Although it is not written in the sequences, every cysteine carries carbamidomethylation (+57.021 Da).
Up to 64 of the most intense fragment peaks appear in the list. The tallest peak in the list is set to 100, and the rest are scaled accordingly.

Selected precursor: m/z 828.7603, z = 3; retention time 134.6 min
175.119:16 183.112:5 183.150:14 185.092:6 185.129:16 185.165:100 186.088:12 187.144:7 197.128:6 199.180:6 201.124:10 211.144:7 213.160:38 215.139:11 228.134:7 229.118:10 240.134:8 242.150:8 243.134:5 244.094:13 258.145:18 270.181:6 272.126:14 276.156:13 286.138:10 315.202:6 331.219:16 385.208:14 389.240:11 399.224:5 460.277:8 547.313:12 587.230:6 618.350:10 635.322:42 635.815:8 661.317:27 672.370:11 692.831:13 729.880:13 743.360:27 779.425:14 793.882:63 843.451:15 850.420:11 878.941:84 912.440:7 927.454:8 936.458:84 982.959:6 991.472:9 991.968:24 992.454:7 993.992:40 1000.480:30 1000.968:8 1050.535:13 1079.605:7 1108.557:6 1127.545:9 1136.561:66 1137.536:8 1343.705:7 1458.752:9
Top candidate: LVGDLDDAQVDVERANGVASALEK [99%]
PTMs: none | Formula: C104H174N30O40 | Theoretical neutral mass: 2483.2504 Da | Precursor error: +3.5 ppm | Intensity explained: 40% | Protein match: Myosin-4 (unc-54, P02566) | Protein's organism: Caenorhabditis elegans | Stretches of unproven order: L1-V2, D6-A8, V12-V18, E23-K24
Ion assignments: a2+ (185.165); b2+ (213.160); internal-GVA (228.134); y2-H2O+ (258.145); b3+ (270.181); internal-VGD (272.126); y2+ (276.156); internal-GDL (286.138); b4+ (385.208); y3+ (389.240); y4+ (460.277); y5+ (547.313); y6+ (618.350); y13++ (672.370); y14++ (729.880); y15++ (779.425); y16++ (843.451); b9+ (927.454); y19++ (993.992); y20++ (1050.535); y22-H2O++ (1127.545); y22++ (1136.561); y14+ (1458.752)

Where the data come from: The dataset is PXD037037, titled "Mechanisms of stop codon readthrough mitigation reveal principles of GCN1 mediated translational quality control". Species listed for the study: Caenorhabditis elegans and Homo sapiens. The digesting enzyme was trypsin. The measurements used Q Exactive HF as the mass spectrometer and HCD for fragmentation.